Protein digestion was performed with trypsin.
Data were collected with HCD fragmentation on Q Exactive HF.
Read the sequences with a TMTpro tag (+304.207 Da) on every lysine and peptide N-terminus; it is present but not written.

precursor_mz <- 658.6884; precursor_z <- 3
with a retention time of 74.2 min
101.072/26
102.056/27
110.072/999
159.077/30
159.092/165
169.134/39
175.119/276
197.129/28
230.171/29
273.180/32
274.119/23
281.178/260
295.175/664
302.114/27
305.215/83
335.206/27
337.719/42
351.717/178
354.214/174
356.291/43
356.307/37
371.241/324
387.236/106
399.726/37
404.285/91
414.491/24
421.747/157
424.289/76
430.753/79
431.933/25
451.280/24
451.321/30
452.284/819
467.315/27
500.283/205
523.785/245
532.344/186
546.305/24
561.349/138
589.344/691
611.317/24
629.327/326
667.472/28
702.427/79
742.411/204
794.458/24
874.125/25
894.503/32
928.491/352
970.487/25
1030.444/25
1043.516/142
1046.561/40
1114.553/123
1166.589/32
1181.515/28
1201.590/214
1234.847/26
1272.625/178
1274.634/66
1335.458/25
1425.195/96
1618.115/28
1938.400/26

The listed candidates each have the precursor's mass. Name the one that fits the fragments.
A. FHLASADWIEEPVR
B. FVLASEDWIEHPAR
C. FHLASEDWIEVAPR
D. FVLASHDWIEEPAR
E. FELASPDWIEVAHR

Option A, FHLASADWIEEPVR. Count of matched b and y ions: 19 for A, 2 for B, 11 for C, 2 for D and 3 for E.

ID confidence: almost certain
Marked peaks: immonium E 102.06; immonium H 110.07; int. AS 159.08; immonium W 159.09; int. PV-CO 169.13; y1 175.12; int. PV 197.13; int. DW-CO 274.12; b2++ 295.18; int. DW 302.11; intact tag 305.22; b3++ 351.72; y3-NH3 354.21; y3 371.24; b4++ 387.24; b5-H2O++ 421.75; a1 424.29; b5++ 430.75; b1 452.28; y4 500.28; b7++ 523.79; a2 561.35; b2 589.34; y5-H2O 611.32; y5 629.33; b3 702.43; y6 742.41; y7 928.49; y8 1043.52; b7 1046.56; y9 1114.55; y10 1201.59; y11 1272.63